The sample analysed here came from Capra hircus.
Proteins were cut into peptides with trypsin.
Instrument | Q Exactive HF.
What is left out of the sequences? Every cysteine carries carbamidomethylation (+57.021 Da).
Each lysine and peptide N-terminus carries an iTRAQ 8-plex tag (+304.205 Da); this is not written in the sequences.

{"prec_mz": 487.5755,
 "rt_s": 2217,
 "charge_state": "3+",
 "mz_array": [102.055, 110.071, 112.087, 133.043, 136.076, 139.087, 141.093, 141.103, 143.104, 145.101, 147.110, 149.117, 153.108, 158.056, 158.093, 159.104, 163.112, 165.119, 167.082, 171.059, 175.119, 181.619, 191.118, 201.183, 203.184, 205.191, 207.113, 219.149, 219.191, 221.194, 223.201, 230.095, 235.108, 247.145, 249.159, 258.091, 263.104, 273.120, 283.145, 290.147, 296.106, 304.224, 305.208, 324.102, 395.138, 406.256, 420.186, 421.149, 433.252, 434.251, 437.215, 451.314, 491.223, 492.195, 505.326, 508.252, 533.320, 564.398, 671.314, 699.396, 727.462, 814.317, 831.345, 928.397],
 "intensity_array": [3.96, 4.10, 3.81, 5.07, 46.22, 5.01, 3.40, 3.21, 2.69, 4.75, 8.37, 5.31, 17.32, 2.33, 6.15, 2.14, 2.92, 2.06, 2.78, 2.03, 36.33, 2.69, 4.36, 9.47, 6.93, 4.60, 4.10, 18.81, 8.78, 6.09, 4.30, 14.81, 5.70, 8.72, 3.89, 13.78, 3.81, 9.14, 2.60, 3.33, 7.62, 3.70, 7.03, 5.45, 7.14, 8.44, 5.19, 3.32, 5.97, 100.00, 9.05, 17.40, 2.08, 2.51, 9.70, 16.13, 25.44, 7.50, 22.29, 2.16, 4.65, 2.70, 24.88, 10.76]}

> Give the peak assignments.
434.251  b1
136.076  imm(Y)
175.119  y1
533.320  b2
831.345  y6
671.314  y5
508.252  y4
230.095  int. PC-CO
258.091  int. PC
928.397  y7
505.326  a2
273.120  y2-NH3
437.215  y3
406.256  a1
296.106  int. CY-CO
395.138  int. CYA
158.093  y1-NH3
235.108  int. YA
324.102  int. CY
420.186  y3-NH3
133.043  imm(C(cam))
207.113  int. YA-CO
102.055  imm(E)
263.104  int. FD
112.087  imm(R-NH3)
290.147  y2
814.317  y6-NH3
491.223  y4-NH3

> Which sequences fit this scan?
1. EVPCYAFDR, probability 0.99

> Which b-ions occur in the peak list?
b1 and b2.

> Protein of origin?
Cation-independent mannose-6-phosphate receptor (A0A8C2PKM6), residues 146 to 154 (not unique: other genes encoding it, 9).

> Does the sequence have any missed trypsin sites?
Zero.